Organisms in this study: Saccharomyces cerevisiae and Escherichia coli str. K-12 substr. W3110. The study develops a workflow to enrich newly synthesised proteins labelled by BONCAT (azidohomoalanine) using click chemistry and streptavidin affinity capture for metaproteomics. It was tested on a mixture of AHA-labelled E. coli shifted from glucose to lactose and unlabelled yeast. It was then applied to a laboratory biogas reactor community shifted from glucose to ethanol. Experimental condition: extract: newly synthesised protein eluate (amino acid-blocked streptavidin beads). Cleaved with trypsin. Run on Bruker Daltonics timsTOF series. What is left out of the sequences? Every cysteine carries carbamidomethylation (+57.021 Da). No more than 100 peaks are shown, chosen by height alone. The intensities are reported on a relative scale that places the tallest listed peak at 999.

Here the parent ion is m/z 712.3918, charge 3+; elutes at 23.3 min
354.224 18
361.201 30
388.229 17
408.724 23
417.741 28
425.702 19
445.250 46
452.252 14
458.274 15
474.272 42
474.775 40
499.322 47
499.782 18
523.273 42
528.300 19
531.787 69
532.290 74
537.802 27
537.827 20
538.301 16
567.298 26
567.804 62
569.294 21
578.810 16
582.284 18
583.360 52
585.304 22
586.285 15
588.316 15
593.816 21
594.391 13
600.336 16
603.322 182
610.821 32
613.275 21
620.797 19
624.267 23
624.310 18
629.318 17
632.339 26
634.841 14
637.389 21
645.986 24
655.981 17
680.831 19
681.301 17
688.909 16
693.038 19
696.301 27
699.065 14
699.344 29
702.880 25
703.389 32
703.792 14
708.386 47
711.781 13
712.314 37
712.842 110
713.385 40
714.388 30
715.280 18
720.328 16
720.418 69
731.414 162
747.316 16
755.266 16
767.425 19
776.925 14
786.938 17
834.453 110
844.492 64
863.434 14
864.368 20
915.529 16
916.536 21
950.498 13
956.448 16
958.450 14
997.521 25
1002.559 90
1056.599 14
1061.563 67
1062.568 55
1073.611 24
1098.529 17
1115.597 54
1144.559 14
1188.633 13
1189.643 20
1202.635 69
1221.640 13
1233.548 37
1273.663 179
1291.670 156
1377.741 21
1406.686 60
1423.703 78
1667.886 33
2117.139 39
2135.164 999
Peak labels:
y(4)	388.229
y(5) +G	445.250
y(7) +GT	603.322
y(8) +K	731.414
y(9) +I	844.492
y(10) +A	915.529
y(10)^2	458.274
y(11) +S	1002.559
y(12) +A	1073.611
y(13) +D	1188.633
y(15)^2 +NL	708.386
y(16)^2 +H	776.925
b(5)	583.360
b(6) +H	720.418
b(7) +N	834.453
b(8)^2 +L	474.272
b(9)^2 +D	531.787
b(10)^2 +A	567.298
b(11)^2 +S	610.821
b(12) +A	1291.670
b(13)^2 +I	702.880
y(7)-H2O	585.304
y(7)-NH3	586.285
y(12)-NH3	1056.599
y(12)-H2O^2	528.300
b(6)-NH3	703.389
b(7)-H2O^2	408.724
b(9)-NH3^2	523.273
b(10)-H2O	1115.597
b(11)-H2O	1202.635
b(12)-H2O	1273.663
b(15)-NH3^2	786.938
parent	2135.164
b(8)^2+i	474.775
b(9)^2+i	532.290
Sequence: RLLAEHNLDASAIKGTGVGGR
Probability: 99%
Other possibilities: none in contention
Modifications: none; Formula: C90H155N31O29; Calculated monoisotopic mass: 2134.1607 Da; Error: -3.3 ppm; Explained intensity: 63%; Bonds covered: 12 of 20; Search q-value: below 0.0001; From protein: Dihydrolipoyllysine-residue succinyltransferase component of 2-oxoglutarate dehydrogenase complex (sucB, P0AFG7)